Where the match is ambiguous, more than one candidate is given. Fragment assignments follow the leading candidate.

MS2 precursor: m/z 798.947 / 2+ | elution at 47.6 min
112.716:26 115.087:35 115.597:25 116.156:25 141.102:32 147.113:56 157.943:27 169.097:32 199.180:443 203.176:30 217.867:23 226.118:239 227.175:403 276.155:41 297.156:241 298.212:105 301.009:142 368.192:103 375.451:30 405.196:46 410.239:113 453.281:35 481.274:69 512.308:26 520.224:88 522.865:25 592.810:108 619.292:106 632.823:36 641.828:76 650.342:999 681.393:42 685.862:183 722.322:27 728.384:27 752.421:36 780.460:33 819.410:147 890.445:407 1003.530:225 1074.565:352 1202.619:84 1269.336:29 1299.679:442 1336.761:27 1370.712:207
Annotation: {"141.102": "int(AP-CO)", "147.113": "y1", "169.097": "int(AP)", "199.180": "a2", "226.118": "int(PQ)", "227.175": "b2", "276.155": "y2", "297.156": "int(APQ)", "298.212": "b3", "368.192": "int(APQA)", "405.196": "y3", "410.239": "int(IAPQ)", "481.274": "int(PQAIA)", "520.224": "y4", "592.810": "y10-H2O++", "619.292": "y5", "641.828": "y11-NH3++", "650.342": "y11++", "681.393": "int(PQAIAK[Lactyl])", "685.862": "y12++", "819.410": "y6", "890.445": "y7", "1003.530": "y8", "1074.565": "y9", "1202.619": "y10", "1299.679": "y11", "1370.712": "y12"}
Peptide matches:
1. IIAPQAIAK[Lactyl]VDEEK - probable
Mods: lactylation on K9 | Chemical formula: C71H121N17O24 | Share of listed intensity explained: 89% | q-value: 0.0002

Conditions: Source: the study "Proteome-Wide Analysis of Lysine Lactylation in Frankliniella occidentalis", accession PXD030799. Sample from Frankliniella sp. BIOUG14947-G11. Recorded for this sample: material: whole insect; extract: anti-lactyllysine immunoaffinity enrichment. Protein digestion was performed with trypsin. The fragmentation method was HCD, and the measurements were made on Q Exactive HF.